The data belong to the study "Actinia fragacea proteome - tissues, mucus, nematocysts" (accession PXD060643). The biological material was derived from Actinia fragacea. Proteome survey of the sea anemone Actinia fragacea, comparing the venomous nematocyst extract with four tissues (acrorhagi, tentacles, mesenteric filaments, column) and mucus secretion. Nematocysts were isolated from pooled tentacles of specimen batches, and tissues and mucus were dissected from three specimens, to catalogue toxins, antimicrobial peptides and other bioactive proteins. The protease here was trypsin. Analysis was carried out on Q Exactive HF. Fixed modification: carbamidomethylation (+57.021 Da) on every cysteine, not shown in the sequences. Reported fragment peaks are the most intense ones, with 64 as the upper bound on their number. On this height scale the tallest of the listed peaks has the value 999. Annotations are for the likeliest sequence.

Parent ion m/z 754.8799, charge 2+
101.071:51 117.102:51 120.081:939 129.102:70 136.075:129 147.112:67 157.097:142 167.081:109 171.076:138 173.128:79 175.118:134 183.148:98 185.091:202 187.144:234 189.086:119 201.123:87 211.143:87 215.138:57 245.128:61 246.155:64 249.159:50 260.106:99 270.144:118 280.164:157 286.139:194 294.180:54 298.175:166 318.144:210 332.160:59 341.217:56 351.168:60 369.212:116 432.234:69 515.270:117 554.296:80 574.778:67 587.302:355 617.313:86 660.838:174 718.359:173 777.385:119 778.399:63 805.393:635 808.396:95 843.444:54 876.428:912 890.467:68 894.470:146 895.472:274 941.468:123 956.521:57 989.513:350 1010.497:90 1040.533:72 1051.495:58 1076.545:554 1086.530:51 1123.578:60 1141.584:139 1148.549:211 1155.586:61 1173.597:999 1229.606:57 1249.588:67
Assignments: Imm-F 120.081 | internal-PS-CO 157.097 | internal-PS-H2O 167.081 | b2-H2O 171.076 | internal-SL-CO 173.128 | y1 175.118 | internal-PS 185.091 | b2 189.086 | internal-SL 201.123 | internal-FP 245.128 | y2 246.155 | internal-PSL-H2O 280.164 | internal-PSL 298.175 | b3-H2O 318.144 | internal-FPS 332.160 | internal-PSLA 369.212 | y3 432.234 | y11^2+ 587.302 | y5 617.313 | y12^2+ 660.838 | y6 718.359 | y7 805.393 | y8 876.428 | y9 989.513 | y10 1076.545 | y11-H2O 1155.586 | y11 1173.597
Proposed peptide: STFPSLASTNAWAR
How sure: 99%
Other candidates: none found
Modifications: none | Precursor mass error: +2.2 ppm | Intensity explained: 67% | Bonds covered: 11 of 13 | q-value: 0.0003 | Source protein: 26S proteasome regulatory subunit RPN3 (LOC116304446, A0A6P8IS90) | Residues: 240-253 | Observed mass: 1507.745 Da